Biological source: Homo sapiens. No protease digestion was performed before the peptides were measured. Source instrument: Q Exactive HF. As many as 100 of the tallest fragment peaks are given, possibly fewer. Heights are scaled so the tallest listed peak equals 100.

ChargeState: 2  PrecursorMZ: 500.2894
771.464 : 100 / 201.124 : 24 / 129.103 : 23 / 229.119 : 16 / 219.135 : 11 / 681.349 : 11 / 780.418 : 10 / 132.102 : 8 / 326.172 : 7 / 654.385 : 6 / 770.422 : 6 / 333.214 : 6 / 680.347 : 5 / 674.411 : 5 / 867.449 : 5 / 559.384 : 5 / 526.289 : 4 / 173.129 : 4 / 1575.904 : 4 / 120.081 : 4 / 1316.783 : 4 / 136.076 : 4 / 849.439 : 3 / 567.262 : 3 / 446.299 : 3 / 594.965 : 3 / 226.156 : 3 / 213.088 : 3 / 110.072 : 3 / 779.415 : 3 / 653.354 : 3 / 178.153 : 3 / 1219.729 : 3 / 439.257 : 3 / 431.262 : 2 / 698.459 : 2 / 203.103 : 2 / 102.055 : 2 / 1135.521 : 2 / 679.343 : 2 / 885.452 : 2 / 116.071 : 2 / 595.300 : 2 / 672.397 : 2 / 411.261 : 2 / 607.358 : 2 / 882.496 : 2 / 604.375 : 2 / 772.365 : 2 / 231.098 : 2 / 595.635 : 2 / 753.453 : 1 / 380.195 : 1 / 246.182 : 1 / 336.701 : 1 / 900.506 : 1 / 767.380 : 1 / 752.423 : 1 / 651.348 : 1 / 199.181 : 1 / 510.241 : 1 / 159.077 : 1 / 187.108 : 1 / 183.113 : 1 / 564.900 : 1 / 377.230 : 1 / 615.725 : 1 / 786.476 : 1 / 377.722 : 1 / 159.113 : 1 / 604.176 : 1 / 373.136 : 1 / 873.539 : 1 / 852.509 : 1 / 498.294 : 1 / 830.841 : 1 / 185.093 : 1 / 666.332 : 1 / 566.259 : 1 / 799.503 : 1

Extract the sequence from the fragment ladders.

The precursor at m/z 500.2894, charge 2+, has a neutral mass of 998.564 Da.

Beginning at water plus a proton (19.018), read the y ions from the C-terminus:
y2 246.182: +227.164 = a gap consistent with K + V
y3 333.214: +87.032 = S
y4 446.299: +113.085 = L/I
y5 559.384: +113.085 = L/I
y6 674.411: +115.027 = D
y7 771.464: +97.053 = P
y8 900.506: +129.042 = E
Subtracting the last y ion from MH+: 99.07 = V

b ladder, read from the N-terminal end, beginning with a proton (1.007):
b2 229.119: +228.112 = a gap consistent with D + L/I, or E + V, or M + P
b3 326.172: +97.053 = P
b ion 882.496: +556.324 = a gap, not read here
The last b ion falls 99.06 short of MH+ minus water, which corresponds to V

The complement of y 246.182 lies 128.10 from b 882.496: K

matched_peptide = VEPDLISKV; calculated_mass = 998.565 Da. The masses do not tell L from I, so that choice is not read from the ladders.

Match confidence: near certain, 99%
Peak annotations: 102.06 (immonium E) | 185.09 (internal PD-28) | 201.12 (a2) | 213.09 (internal PD) | 229.12 (b2) | 246.18 (y2) | 326.17 (b3) | 333.21 (y3) | 377.23 (y7-18(2+)) | 377.72 (y7-17(2+)) | 439.26 (internal PDLI) | 446.30 (y4) | 526.29 (internal PDLIS) | 559.38 (y5) | 654.39 (internal PDLISK) | 674.41 (y6) | 753.45 (y7-18) | 771.46 (y7) | 882.50 (b8) | 900.51 (y8)